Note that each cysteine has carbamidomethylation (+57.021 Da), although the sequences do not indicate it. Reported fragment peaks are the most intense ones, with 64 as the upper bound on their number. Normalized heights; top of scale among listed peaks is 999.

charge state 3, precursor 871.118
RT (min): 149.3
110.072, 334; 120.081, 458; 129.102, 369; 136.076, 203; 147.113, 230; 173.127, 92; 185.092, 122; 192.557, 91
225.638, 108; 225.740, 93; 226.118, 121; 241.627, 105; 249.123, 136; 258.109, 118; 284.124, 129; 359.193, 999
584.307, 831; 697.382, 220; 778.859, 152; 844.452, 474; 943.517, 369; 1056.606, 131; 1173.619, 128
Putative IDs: {"FTTFSKAQGLTEEDIVFLPQPDK": "90%"}
Modified residues: none
Calculated monoisotopic mass: 2610.3217 Da
Cleavages seen: 8 of 22
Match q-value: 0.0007
Source protein: Prostaglandin-H2 D-isomerase (Ptgds, O09114)
Organism: Mus musculus
Fragment annotation:
110.072, 334 "unknown"; 120.081, 458 "Imm-F"; 129.102, 369 "y1-H2O"; 136.076, 203 "unknown"; 147.113, 230 "y1"; 173.127, 92 "unknown"; 185.092, 122 "unknown"; 192.557, 91 "unknown"
225.638, 108 "unknown"; 225.740, 93 "unknown"; 226.118, 121 "PQ internal"; 241.627, 105 "unknown"; 249.123, 136 "b2"; 258.109, 118 "unknown"; 284.124, 129 "unknown"; 359.193, 999 "y3"
584.307, 831 "y5"; 697.382, 220 "y6"; 778.859, 152 "unknown"; 844.452, 474 "y7"; 943.517, 369 "y8"; 1056.606, 131 "y9"; 1173.619, 128 "y21-NH3²⁺"

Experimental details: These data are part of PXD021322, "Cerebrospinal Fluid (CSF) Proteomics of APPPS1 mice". Organism(s): Mus musculus. 5 µL CSF denatured in urea/thiourea, reduced with DTT, alkylated with IAA, digested with LysC and trypsin, desalted on C18 StageTips; label-free 270 min nanoLC on 50 cm PepMap C18, Q Exactive top-10 DDA, two technical replicates. Sample details: material: cerebrospinal fluid; time: adult. Cleaved with trypsin. MS2 spectra: HCD, acquired on Q Exactive.